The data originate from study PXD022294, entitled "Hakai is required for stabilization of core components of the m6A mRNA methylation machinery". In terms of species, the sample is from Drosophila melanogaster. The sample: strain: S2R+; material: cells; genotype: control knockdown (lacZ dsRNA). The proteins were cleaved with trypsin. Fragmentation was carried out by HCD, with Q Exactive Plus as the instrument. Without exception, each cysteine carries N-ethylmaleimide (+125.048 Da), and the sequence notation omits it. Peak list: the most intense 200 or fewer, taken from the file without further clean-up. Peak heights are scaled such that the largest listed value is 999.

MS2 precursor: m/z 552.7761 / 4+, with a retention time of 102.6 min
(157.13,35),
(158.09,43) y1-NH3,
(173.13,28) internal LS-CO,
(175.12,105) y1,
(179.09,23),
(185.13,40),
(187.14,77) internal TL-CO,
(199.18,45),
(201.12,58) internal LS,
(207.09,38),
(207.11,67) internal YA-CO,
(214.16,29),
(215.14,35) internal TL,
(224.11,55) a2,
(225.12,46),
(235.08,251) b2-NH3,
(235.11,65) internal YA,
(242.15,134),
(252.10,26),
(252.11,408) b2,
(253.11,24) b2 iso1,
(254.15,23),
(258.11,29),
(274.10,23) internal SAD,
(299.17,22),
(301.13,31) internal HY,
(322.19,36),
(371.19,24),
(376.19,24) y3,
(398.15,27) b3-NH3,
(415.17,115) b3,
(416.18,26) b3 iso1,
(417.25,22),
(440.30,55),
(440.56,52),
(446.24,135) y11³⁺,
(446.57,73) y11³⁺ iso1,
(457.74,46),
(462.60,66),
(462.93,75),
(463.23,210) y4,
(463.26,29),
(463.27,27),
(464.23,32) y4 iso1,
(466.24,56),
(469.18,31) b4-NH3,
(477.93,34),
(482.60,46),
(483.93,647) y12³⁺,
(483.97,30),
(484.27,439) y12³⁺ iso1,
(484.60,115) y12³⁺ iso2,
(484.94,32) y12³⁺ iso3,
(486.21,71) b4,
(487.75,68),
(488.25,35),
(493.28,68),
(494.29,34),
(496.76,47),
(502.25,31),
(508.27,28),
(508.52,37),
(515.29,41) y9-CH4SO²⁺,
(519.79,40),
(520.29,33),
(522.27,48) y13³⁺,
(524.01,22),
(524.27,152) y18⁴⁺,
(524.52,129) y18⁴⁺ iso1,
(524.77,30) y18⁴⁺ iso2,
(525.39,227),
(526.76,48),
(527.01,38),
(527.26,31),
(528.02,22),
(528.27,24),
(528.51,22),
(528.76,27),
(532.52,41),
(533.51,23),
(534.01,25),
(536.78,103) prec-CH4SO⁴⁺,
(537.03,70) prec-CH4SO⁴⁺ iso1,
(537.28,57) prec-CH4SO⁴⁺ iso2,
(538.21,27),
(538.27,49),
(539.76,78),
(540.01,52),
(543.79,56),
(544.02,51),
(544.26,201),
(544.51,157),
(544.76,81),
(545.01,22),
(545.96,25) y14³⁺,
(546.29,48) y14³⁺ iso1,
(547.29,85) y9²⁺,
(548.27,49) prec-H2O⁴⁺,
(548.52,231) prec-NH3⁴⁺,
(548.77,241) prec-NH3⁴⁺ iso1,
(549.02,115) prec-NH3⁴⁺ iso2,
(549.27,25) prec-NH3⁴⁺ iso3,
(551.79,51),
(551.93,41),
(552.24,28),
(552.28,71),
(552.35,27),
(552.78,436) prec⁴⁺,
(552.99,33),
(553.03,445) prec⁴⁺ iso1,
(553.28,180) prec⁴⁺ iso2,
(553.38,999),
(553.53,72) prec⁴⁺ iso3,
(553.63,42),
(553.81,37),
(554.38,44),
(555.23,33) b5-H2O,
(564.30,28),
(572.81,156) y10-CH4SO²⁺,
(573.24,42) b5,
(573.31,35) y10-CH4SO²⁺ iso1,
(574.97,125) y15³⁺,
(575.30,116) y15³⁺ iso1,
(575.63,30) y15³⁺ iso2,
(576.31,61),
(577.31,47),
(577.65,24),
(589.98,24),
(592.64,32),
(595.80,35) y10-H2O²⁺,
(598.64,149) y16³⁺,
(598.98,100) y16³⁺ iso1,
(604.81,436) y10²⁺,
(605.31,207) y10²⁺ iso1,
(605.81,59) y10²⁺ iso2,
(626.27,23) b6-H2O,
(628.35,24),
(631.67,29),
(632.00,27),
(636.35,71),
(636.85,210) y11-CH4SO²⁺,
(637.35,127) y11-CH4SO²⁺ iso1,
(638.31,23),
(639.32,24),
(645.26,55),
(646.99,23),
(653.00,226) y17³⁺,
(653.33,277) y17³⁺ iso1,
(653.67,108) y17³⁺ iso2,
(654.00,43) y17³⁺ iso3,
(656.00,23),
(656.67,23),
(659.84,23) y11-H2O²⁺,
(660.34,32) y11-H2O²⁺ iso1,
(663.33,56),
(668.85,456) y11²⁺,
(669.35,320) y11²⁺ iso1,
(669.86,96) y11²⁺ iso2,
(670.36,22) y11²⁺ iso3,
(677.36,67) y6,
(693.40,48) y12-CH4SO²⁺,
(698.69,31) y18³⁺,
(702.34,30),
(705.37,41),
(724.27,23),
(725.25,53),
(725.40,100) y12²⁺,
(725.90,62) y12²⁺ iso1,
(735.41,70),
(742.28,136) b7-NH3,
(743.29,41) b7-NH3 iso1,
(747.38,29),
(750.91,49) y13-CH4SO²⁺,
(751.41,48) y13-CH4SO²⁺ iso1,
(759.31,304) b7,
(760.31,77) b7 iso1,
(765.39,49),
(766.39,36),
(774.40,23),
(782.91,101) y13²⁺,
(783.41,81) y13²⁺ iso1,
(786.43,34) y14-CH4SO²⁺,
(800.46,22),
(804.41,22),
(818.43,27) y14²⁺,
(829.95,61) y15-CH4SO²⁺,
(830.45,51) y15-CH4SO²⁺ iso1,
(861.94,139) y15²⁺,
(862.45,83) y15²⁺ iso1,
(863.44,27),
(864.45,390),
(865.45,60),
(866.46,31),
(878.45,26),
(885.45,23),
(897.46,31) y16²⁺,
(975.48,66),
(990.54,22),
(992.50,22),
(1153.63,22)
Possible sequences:
1. NHYASADIKDRLM[Oxidation]TLSNSR (99%)
Modified residues: oxidation on M13; Calculated monoisotopic mass: 2207.0753 Da; Explained intensity: 65%; Backbone bonds with an ion: 14 of 18; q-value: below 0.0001; Measured neutral mass: 2207.075 Da